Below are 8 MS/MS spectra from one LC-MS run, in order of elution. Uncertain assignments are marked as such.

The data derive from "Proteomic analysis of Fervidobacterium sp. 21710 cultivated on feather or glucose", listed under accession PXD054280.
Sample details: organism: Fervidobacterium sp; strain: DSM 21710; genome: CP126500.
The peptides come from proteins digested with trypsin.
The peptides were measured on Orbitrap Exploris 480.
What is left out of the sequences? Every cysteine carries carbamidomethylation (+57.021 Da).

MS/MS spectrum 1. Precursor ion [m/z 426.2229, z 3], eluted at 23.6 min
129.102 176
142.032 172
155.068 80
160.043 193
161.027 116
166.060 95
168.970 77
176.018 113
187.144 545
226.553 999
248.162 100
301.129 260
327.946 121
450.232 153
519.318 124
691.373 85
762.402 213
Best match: TIYHAGDTGLTK
Reliability: probable, 90%
Chemical formula: C56H89N15O19
Explained intensity: 39%
Cleavages seen: 5 of 11
Precursor neutral mass: 1275.647 Da
Fragment ions:
129.102 176 y1-H2O
142.032 172 unknown
155.068 80 unknown
160.043 193 unknown
161.027 116 unknown
166.060 95 unknown
168.970 77 unknown
176.018 113 unknown
187.144 545 a2
226.553 999 unknown
248.162 100 y2
301.129 260 unknown
327.946 121 unknown
450.232 153 y9++
519.318 124 y5
691.373 85 y7
762.402 213 y8

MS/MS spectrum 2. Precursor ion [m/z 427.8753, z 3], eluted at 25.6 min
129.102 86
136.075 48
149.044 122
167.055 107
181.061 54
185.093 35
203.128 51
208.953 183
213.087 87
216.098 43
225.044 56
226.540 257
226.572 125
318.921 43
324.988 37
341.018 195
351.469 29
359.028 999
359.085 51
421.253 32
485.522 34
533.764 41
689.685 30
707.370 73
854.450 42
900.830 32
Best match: SQPDFGPDKYK
Reliability: probable, 90%
Chemical formula: C58H84N14O19
Explained intensity: 12%
Cleavages seen: 3 of 10
Precursor neutral mass: 1280.604 Da
Fragment ions:
129.102 86 y1-H2O
136.075 48 immonium Y
149.044 122 unknown
167.055 107 unknown
181.061 54 unknown
185.093 35 unknown
203.128 51 unknown
208.953 183 unknown
213.087 87 unknown
216.098 43 b2
225.044 56 unknown
226.540 257 unknown
226.572 125 unknown
318.921 43 unknown
324.988 37 unknown
341.018 195 unknown
351.469 29 unknown
359.028 999 unknown
359.085 51 unknown
421.253 32 unknown
485.522 34 unknown
533.764 41 y9++
689.685 30 unknown
707.370 73 y6
854.450 42 y7
900.830 32 unknown

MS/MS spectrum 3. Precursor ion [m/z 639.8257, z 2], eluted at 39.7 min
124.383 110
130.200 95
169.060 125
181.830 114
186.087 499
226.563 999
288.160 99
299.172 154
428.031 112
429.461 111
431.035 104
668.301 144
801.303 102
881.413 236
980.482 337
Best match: GQIVNVSDGYAR
Reliability: probable, 90%
Chemical formula: C54H87N17O19
Explained intensity: 45%
Cleavages seen: 4 of 11
Precursor neutral mass: 1277.637 Da
Fragment ions:
124.383 110 unknown
130.200 95 unknown
169.060 125 b2-NH3
181.830 114 unknown
186.087 499 b2
226.563 999 unknown
288.160 99 unknown
299.172 154 b3
428.031 112 unknown
429.461 111 unknown
431.035 104 unknown
668.301 144 y6
801.303 102 unknown
881.413 236 y8
980.482 337 y9

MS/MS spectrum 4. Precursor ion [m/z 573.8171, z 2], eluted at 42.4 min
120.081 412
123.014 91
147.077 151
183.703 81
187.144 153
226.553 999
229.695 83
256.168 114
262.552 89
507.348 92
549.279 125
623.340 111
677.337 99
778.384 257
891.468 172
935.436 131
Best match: VGVLTQYNPR
Reliability: probable, 90%
Chemical formula: C51H83N15O15
Explained intensity: 24%
Cleavages seen: 4 of 9
Precursor neutral mass: 1145.620 Da
Fragment ions:
120.081 412 unknown
123.014 91 unknown
147.077 151 unknown
183.703 81 unknown
187.144 153 unknown
226.553 999 unknown
229.695 83 unknown
256.168 114 b3
262.552 89 unknown
507.348 92 unknown
549.279 125 y4
623.340 111 unknown
677.337 99 y5
778.384 257 y6
891.468 172 y7
935.436 131 unknown

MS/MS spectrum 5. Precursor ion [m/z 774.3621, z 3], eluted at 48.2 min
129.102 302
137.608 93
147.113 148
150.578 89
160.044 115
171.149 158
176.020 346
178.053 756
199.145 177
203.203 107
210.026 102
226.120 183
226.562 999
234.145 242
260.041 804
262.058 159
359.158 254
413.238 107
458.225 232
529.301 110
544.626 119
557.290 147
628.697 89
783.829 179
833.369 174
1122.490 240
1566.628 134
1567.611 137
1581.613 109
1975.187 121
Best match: DKDVVVVGGGDSACDESHFLSK
Reliability: probable, 90%
Chemical formula: C97H153N27O37S
Explained intensity: 33%
Cleavages seen: 8 of 21
Precursor neutral mass: 2320.064 Da
Fragment ions:
129.102 302 y1-H2O
137.608 93 unknown
147.113 148 y1
150.578 89 unknown
160.044 115 unknown
171.149 158 unknown
176.020 346 unknown
178.053 756 unknown
199.145 177 unknown
203.203 107 unknown
210.026 102 unknown
226.120 183 b2-H2O
226.562 999 unknown
234.145 242 y2
260.041 804 unknown
262.058 159 unknown
359.158 254 b3
413.238 107 internal-DVVV
458.225 232 b4
529.301 110 a5
544.626 119 unknown
557.290 147 b5
628.697 89 unknown
783.829 179 y15++
833.369 174 y16++
1122.490 240 y9
1566.628 134 unknown
1567.611 137 unknown
1581.613 109 unknown
1975.187 121 unknown

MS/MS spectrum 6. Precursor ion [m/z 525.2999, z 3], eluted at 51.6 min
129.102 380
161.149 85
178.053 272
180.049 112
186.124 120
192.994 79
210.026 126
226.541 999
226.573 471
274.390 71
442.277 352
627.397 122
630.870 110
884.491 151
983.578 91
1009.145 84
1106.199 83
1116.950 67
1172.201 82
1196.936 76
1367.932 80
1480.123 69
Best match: KWYLVDAAGKPLGR
Reliability: probable, 90%
Chemical formula: C74H116N20O18
Explained intensity: 18%
Cleavages seen: 4 of 13
Precursor neutral mass: 1572.878 Da
Fragment ions:
129.102 380 unknown
161.149 85 unknown
178.053 272 unknown
180.049 112 unknown
186.124 120 unknown
192.994 79 unknown
210.026 126 unknown
226.541 999 unknown
226.573 471 unknown
274.390 71 unknown
442.277 352 y4
627.397 122 y6
630.870 110 unknown
884.491 151 y9
983.578 91 y10
1009.145 84 unknown
1106.199 83 unknown
1116.950 67 unknown
1172.201 82 unknown
1196.936 76 unknown
1367.932 80 unknown
1480.123 69 unknown

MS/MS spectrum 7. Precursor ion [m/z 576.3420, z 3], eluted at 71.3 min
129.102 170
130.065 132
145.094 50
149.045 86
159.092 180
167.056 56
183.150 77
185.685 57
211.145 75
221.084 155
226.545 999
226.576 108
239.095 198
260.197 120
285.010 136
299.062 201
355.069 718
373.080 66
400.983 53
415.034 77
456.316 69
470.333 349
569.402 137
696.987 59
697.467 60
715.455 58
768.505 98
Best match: KITIWTSEAQVPILK
Reliability: probable, 90%
Chemical formula: C81H135N19O22
Explained intensity: 26%
Cleavages seen: 6 of 14
Precursor neutral mass: 1726.004 Da
Fragment ions:
129.102 170 y1-H2O
130.065 132 unknown
145.094 50 unknown
149.045 86 unknown
159.092 180 immonium W
167.056 56 unknown
183.150 77 unknown
185.685 57 unknown
211.145 75 unknown
221.084 155 unknown
226.545 999 unknown
226.576 108 unknown
239.095 198 unknown
260.197 120 y2
285.010 136 unknown
299.062 201 unknown
355.069 718 unknown
373.080 66 unknown
400.983 53 unknown
415.034 77 unknown
456.316 69 b4
470.333 349 y4
569.402 137 y5
696.987 59 unknown
697.467 60 y6
715.455 58 unknown
768.505 98 y7

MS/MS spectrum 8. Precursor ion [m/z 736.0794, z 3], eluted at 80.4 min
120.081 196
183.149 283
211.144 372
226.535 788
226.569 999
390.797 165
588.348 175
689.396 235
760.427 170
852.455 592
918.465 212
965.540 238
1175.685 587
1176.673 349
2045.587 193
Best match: FQKIASENLPLIYTVNSLR
Reliability: possible, 45%
Runners-up: FQKLASENLPLIYTVNSLR [possible, 45%]
The I/L forms fit the peaks equally well.
Precursor neutral mass: 2205.216 Da
Fragment ions for the leading candidate:
120.081 196 immonium F
183.149 283 internal-LP-CO
211.144 372 internal-LP
226.535 788 unknown
226.569 999 unknown
390.797 165 unknown
588.348 175 b5
689.396 235 y6
760.427 170 unknown
852.455 592 y7
918.465 212 b8
965.540 238 y8
1175.685 587 y10
1176.673 349 unknown
2045.587 193 unknown